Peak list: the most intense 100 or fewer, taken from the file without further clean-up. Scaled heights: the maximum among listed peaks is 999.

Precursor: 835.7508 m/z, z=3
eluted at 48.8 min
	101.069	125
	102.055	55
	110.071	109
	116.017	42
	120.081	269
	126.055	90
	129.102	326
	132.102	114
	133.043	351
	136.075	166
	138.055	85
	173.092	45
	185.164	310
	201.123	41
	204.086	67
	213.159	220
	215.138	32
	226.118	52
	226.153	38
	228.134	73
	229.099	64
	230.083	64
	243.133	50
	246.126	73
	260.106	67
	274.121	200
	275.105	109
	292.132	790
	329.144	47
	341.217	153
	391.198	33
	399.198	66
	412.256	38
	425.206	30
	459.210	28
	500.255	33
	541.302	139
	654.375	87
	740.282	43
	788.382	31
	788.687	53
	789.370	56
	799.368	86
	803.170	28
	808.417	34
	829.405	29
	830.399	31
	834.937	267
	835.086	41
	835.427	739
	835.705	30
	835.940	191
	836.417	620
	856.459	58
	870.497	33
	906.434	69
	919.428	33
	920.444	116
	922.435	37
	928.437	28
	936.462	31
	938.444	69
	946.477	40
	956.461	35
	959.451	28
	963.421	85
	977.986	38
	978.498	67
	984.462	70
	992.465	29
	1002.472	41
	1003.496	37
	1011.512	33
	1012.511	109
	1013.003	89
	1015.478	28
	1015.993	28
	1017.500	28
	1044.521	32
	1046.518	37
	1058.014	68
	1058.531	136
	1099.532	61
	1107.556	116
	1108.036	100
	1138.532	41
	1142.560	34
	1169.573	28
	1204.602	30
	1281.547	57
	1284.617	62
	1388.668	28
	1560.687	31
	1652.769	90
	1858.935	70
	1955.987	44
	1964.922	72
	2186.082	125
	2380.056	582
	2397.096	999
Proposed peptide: IVQAEIGQKDSDSKLVENC[Carbamidomethyl]VC[Carbamidomethyl]L (good)
Modifications: carbamidomethylation on C19 and carbamidomethylation on C21
Chemical formula: C104H177N29O38S2
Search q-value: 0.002
Precursor neutral mass: 2504.231 Da
Ion assignments:
132.10: y1
292.13: y2
391.20: y3
1964.92: y17
213.16: b2
341.22: b3
412.26: b4
541.30: b5
654.38: b6
1284.62: b12
856.46: b16++
977.99: b18++
1058.01: b19++
1107.56: b20++
274.12: y2-H2O
1138.53: y20-NH3++
185.16: a2
329.14: int(QAE)
101.07: imm. Q
102.06: imm. E
133.04: imm. C(cam)

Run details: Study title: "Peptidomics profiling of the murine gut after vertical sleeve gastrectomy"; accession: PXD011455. The sample derives from Mus musculus. The sample: extract: 80% acetonitrile supernatant, HLB solid phase extraction, reduced and alkylated peptides. No protease step here; the peptides were measured undigested. Acquisition was done on Q Exactive.